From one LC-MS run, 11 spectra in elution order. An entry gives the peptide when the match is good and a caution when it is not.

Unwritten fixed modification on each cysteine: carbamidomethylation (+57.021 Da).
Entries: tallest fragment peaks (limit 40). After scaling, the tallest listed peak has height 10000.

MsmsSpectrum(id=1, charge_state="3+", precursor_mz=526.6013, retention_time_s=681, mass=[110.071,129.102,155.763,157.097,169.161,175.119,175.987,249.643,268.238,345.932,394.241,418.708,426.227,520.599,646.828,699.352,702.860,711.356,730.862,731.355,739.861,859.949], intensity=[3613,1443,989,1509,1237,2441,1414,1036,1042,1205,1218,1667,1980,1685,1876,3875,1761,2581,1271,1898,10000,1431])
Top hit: VGEARTQHGGSHVSR (prob. 0.99)
Modifications: none
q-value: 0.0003
Residues the ladder does not order: A4-Q7, G9-S11, H12-S14
Assignments: immonium H = 110.071; a2+ = 129.102; b2+ = 157.097; y1+ = 175.119; y4++ = 249.643; y8++ = 418.708; parent-H2O+++ = 520.599; y12++ = 646.828; y7+ = 699.352; y13++ = 711.356; y14-H2O++ = 730.862; y14-NH3++ = 731.355; y14++ = 739.861

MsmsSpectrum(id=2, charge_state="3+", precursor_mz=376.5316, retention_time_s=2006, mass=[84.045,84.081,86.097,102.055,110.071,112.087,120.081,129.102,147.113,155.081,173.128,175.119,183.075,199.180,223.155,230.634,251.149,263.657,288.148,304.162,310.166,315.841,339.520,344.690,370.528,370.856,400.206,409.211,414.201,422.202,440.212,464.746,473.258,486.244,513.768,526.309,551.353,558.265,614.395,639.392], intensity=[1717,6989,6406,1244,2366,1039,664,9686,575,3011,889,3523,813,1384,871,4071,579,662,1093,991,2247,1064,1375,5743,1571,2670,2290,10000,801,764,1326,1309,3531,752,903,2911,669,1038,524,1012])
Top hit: [Gln->pyro-Glu]-QAKELDRER (prob. 0.99)
Modifications: cyclisation to pyroglutamate on the N-terminus
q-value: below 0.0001
Residues the ladder does not order: none
Assignments: a1+ = 84.045; immonium K-NH3 = 84.081; immonium L/I = 86.097; immonium E = 102.055; immonium R-NH3 = 112.087; a2+ = 155.081; y1+ = 175.119; b2+ = 183.075; y3++ = 230.634; y4++ = 288.148; y2+ = 304.162; y7+++ = 315.841; y8+++ = 339.520; y5++ = 344.690; parent-H2O+++ = 370.528; parent-NH3+++ = 370.856; y6-H2O++ = 400.206; y6++ = 409.211; b4-H2O+ = 422.202; b4+ = 440.212; y7-NH3++ = 464.746; y7++ = 473.258; y4-NH3+ = 558.265

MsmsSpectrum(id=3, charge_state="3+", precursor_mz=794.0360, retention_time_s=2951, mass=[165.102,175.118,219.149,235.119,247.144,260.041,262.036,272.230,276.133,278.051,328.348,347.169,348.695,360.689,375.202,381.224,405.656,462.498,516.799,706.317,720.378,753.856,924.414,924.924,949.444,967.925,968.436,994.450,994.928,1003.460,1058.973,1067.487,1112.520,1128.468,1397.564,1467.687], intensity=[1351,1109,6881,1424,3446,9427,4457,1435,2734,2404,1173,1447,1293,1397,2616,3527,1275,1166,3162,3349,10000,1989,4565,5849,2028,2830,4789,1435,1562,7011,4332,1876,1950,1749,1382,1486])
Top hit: VFQASPEDHEKYGGDPQNPHK (prob. 0.90)
Modifications: none
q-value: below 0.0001
Residues the ladder does not order: V1-F2, P6-D8, H9-K11, G13-D15, P16-N18, P19-K21
Assignments: a2+ = 219.149; internal PH = 235.119; b2+ = 247.144; internal FQ = 276.133; internal FQA = 347.169; y6++ = 360.689; b3+ = 375.202; y3+ = 381.224; y6+ = 720.378; y13++ = 753.856; y16++ = 924.414; y16++ M+1 = 924.924; y9+ = 949.444; y17++ = 967.925; y18-H2O++ = 994.450; y18-NH3++ = 994.928; y18++ = 1003.460; y19-NH3++ = 1058.973; y19++ = 1067.487; y10+ = 1112.520

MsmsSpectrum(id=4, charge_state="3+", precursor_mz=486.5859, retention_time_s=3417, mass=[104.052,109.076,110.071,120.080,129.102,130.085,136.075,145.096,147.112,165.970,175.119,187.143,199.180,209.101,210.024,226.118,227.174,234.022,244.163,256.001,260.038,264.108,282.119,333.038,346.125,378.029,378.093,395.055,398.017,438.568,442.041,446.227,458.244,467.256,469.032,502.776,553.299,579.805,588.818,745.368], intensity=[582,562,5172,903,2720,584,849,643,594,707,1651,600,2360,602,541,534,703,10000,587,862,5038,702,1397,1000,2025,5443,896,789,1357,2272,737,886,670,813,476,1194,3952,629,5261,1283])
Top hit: SGHATAMGAFVRPR (prob. 0.90)
Modifications: none
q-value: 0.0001
Residues the ladder does not order: S1-G2, M7-P13
Assignments: immonium M = 104.052; immonium H = 110.071; immonium F = 120.080; y1+ = 175.119; b3-H2O+ = 264.108; b3+ = 282.119; y12+++ = 438.568; y8++ = 467.256; y9++ = 502.776; y10++ = 553.299; y11++ = 588.818

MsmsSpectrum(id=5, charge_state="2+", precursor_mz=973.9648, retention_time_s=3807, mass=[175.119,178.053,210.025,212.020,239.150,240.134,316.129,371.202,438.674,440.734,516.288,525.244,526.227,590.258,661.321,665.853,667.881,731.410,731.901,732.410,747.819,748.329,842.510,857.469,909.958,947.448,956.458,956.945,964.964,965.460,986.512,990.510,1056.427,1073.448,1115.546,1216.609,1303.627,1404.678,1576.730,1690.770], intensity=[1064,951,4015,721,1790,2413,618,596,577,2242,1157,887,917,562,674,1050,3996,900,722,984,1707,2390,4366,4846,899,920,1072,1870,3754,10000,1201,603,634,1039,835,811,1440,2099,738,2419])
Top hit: QKNGDTSTEEPMLNVQR (prob. 0.99)
Modifications: none
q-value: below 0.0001
Residues the ladder does not order: Q1-K2, G4-D5, P11-L13, N14-Q16
Assignments: y1+ = 175.119; b2-H2O+ = 239.150; b2-NH3+ = 240.134; b3+ = 371.202; y4+ = 516.288; b5-H2O+ = 525.244; b5-NH3+ = 526.227; y7+ = 857.469; parent-H2O++ = 964.964; parent-NH3++ = 965.460; y8+ = 986.512; b10-NH3+ = 1073.448; y9+ = 1115.546; y10+ = 1216.609; y11+ = 1303.627; y12+ = 1404.678; y14+ = 1576.730; y15+ = 1690.770

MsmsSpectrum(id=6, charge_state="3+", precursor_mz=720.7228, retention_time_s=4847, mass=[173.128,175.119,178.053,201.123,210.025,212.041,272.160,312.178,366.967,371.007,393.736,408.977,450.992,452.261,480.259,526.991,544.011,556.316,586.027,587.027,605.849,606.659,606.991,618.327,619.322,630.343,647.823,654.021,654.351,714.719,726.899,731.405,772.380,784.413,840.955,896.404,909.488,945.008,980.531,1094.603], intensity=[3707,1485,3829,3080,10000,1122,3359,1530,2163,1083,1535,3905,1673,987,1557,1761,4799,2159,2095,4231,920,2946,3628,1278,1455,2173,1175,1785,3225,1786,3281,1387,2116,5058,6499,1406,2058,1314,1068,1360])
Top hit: LRHSVPSSSQLDFLLAFSR (prob. 0.60)
Assignments: y1+ = 175.119; y4+ = 480.259; b12++ = 654.351; parent-H2O+++ = 714.719; b14++ = 784.413; b15++ = 840.955

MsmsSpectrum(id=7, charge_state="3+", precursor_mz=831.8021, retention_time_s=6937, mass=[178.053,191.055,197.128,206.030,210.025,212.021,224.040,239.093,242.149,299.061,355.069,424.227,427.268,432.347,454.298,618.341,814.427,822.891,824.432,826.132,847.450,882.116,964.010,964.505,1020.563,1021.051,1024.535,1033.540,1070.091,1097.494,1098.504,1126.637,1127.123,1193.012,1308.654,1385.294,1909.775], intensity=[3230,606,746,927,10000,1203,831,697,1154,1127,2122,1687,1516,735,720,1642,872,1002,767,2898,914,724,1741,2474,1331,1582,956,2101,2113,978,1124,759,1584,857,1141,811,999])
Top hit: QLIVLGNKVDLLPQDAPGYRQR (prob. 0.90)
Modifications: none
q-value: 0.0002
Residues the ladder does not order: Q1-L2, G6-K8, V9-D15, A16-R22
Assignments: b2+ = 242.149; y7++ = 424.227; b4+ = 454.298; y14++ = 814.427; parent-NH3+++ = 826.132; y7+ = 847.450; y17++ = 964.010; y17++ M+1 = 964.505; y18++ = 1020.563; y19++ = 1070.091; y20++ = 1126.637

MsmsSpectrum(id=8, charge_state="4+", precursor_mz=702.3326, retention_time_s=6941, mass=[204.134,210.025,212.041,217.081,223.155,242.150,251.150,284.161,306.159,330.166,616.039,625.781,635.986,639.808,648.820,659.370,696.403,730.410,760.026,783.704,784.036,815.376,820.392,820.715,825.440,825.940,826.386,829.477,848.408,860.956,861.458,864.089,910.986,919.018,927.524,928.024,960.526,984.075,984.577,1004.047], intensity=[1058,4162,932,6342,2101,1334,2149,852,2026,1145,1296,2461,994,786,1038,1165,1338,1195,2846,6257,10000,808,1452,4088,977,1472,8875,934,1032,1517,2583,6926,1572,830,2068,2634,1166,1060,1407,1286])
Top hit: SEIQAEQDRKIEEVRDAMENEMR (prob. 0.90)
Modifications: none
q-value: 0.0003
Residues the ladder does not order: S1-E2, E6-D8, R9-E13, V14-E21, M22-R23
Assignments: b2+ = 217.081; internal IQ = 242.150; y2+ = 306.159; b3+ = 330.166; y10++ = 625.781; y15+++ = 635.986; y18+++ = 760.026; y19+++ = 783.704; y19+++ M+1 = 784.036; y20+++ = 826.386; y21+++ = 864.089

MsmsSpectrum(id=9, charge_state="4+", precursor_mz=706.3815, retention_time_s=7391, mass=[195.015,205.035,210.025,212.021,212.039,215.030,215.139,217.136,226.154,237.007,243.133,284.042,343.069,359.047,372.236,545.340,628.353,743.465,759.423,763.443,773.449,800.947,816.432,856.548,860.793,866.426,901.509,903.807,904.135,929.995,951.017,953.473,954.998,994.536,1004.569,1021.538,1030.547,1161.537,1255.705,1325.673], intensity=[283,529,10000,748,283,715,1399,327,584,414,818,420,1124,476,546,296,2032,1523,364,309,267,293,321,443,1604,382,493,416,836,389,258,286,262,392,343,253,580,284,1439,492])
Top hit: LEGEDSARETPIGLVPKEGALDLSGLR (prob. 0.90)
Modifications: none
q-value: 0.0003
Residues the ladder does not order: G3-V15, P16-K17, G19-A20, L21-D22, L23-R27
Assignments: a2+ = 215.139; b2+ = 243.133; y5+ = 545.340; y12++ = 628.353; y7+ = 773.449; y25+++ = 860.793; y9+ = 901.509; y26+++ = 903.807; y26+++ M+1 = 904.135; y10+ = 1030.547; y12+ = 1255.705

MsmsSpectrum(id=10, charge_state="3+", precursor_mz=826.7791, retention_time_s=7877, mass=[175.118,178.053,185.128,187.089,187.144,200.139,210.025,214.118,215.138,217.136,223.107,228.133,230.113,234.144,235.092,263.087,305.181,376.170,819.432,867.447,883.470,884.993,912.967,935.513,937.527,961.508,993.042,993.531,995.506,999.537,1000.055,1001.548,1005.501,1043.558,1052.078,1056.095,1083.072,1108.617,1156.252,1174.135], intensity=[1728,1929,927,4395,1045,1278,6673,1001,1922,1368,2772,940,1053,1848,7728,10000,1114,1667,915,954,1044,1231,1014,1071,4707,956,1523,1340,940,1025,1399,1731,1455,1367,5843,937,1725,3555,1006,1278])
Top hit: MMITQGNMQLKELEKTLALAKS (prob. 0.90)
Modifications: none
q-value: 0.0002
Residues the ladder does not order: G6-L17, A18-L19, K21-S22
Assignments: internal LA = 185.128; internal IT-CO = 187.144; internal AK = 200.139; internal IT = 215.138; internal TQ = 230.113; y2+ = 234.144; a2+ = 235.092; b2+ = 263.087; y3+ = 305.181; b3+ = 376.170; y17++ = 937.527; y18-NH3++ = 993.042; b17++ = 995.506; y18++ = 1001.548; y19-NH3++ = 1043.558; y19++ = 1052.078; y20++ = 1108.617; y21++ = 1174.135

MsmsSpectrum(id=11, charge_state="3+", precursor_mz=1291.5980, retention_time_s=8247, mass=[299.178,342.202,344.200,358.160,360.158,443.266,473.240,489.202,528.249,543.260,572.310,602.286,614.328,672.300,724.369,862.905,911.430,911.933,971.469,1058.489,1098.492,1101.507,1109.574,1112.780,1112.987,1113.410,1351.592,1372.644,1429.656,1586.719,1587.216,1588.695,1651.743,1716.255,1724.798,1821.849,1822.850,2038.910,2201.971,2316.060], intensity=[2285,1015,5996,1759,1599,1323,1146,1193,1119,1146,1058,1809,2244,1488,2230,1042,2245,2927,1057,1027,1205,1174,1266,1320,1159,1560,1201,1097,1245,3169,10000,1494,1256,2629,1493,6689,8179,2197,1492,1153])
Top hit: VLMVEEPSMNLEWLYGCPPPYHTFEEPVYMKS (prob. 0.90)
Modifications: only the fixed ones
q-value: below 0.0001
Residues the ladder does not order: V1-M3, P7-E12, W13-L14, G16-C17, P19-E26, P27-V28, Y29-S32
Assignments: b3+ = 344.200; internal VEE = 358.160; internal MVE = 360.158; b4+ = 443.266; internal LMVE = 473.240; internal MVEE = 489.202; y4+ = 528.249; internal NLEW = 543.260; b5+ = 572.310; internal PSMNLE = 672.300; y6+ = 724.369; y14++ = 862.905; y15++ = 911.430; y15++ M+1 = 911.933; b12+ = 1372.644; y26++ = 1586.719; y26++ M+1 = 1587.216; y14+ = 1724.798; y15+ = 1821.849; y15+ M+1 = 1822.850; y17+ = 2038.910; y18+ = 2201.971

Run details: The study's record names Homo sapiens and Mus musculus. Enzyme: trypsin. The instrument in this experiment was Q Exactive.